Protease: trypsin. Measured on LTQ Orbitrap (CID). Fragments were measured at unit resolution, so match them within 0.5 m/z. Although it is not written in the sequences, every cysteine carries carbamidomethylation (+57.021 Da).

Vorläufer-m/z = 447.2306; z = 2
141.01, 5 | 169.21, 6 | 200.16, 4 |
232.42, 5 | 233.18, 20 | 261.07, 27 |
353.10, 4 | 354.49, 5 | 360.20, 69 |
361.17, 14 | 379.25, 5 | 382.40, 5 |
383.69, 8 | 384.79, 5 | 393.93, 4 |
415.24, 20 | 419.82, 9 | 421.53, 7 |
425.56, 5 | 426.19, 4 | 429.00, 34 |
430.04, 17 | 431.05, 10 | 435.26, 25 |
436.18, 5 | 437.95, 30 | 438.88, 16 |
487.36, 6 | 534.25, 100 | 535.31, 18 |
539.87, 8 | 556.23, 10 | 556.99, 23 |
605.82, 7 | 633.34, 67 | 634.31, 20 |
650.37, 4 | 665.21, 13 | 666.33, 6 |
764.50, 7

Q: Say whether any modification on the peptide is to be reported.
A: Yes. The peptide carries the following: oxidation on M1.

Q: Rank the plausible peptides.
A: M[+15.9949]LVSSQGR
Match confidence: fairly confident, 95%

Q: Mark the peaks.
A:
y5+ 534.25
y6+ 633.34
b2+ 261.07
a2+ 233.18
y3+ or b3+ 360.20
y5+ M+1 535.31
y6+ M+1 634.31

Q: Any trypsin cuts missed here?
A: No site was missed.